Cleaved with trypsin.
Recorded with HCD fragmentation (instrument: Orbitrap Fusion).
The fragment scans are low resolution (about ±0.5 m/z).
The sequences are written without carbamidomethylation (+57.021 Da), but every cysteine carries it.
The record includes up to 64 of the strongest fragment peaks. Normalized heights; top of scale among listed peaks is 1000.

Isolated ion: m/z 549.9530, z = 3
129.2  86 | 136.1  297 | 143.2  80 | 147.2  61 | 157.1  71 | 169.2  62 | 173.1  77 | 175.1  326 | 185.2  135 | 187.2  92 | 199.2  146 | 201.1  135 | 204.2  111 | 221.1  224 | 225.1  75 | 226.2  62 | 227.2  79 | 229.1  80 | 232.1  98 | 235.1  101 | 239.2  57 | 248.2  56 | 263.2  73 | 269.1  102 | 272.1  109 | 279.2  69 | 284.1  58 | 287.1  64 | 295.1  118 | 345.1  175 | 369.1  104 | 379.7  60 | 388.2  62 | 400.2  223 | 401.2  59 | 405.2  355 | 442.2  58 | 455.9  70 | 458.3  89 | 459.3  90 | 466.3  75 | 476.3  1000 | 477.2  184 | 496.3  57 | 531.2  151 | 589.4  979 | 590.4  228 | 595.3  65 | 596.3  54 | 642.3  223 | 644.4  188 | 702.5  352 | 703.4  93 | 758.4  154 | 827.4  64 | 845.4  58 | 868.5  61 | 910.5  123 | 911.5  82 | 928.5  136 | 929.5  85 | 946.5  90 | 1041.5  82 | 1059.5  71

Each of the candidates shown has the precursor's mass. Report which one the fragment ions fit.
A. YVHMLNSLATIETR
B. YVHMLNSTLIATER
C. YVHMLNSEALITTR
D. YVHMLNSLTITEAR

Answer: B
The number of matched b and y ions is 9 for A, 15 for B, 8 for C and 12 for D.

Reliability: almost certain, 99%
Fragment ions: 476.3 [y(4)+]; 589.4 [y(5)+]; 405.2 [y(3)+]; 702.5 [y(6)+]; 175.1 [y(1)+]; 136.1 [immonium Y]; 590.4 [y(5)+ isotope]; 400.2 [b(3)+]; 644.4 [b(5)+]; 477.2 [y(4)+ isotope]; 758.4 [b(6)+]; 531.2 [b(4)+]; 928.5 [b(8)-H2O+]; 295.1 [y(5)++]; 235.1 [a(2)+]; 703.4 [y(6)+ isotope]; 459.3 [y(4)-NH3+]; 946.5 [b(8)+]; 458.3 [y(4)-H2O+]; 929.5 [b(8)-H2O+ isotope]; 1041.5 [b(9)-H2O+]; 263.2 [b(2)+]; 157.1 [y(1)-H2O+]; 1059.5 [b(9)+]; 287.1 [y(2)-NH3+]; 827.4 [b(7)-H2O+]; 388.2 [y(3)-NH3+]; 379.7 [b(6)++]; 401.2 [b(3)+ isotope]; 845.4 [b(7)+]